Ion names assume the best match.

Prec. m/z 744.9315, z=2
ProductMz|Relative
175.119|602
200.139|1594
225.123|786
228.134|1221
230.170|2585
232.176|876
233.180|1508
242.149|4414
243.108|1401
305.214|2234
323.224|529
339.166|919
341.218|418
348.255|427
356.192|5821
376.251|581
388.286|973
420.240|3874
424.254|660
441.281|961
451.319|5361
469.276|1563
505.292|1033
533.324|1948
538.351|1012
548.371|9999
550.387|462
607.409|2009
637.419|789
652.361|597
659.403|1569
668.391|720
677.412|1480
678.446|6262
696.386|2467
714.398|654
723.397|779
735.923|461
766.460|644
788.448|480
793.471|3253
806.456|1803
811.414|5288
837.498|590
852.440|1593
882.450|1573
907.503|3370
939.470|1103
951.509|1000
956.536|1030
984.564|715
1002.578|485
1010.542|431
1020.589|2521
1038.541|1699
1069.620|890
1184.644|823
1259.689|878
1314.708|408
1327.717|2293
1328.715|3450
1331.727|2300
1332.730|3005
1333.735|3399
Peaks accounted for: 451.319 y1, 548.371 y2, 677.412 y3, 806.456 y4, 907.503 y5, 1020.589 y6, 242.149 b2, 356.192 b3, 469.276 b4, 1038.541 b9, 659.403 y3-18, 788.448 y4-18, 1002.578 y6-18, 225.123 b2-17, 339.166 b3-17, 441.281 a4, 1010.542 a9, 735.923 precursor-18^2+, 341.218 internal-NIL, 305.214 tag ion
Call: IQNILTEEPK(+304.21)
Reliability: confident
Cleavages seen: 8 of 9 | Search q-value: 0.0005 | Protein: Serum paraoxonase/arylesterase 1 (PON1, P27169) | Species: Homo sapiens | Measured neutral mass: 1487.848 Da | Stretches of unproven order: I1-Q2
Probably mixed in: (+304.21)-DLYDAGVK(+304.21)/2 at m/z 744.93, with 533.324 b2, 550.387 y2, 607.409 y3, 678.446 y4, 696.386 b3, 793.471 y5, 811.414 b4, 882.450 b5, 939.470 b6, 956.536 y6, 1069.620 y7

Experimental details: Sampled organism(s): Homo sapiens. Digestion of the proteins employed trypsin. The instrument in this experiment was Orbitrap Exploris 480; ions were fragmented by HCD.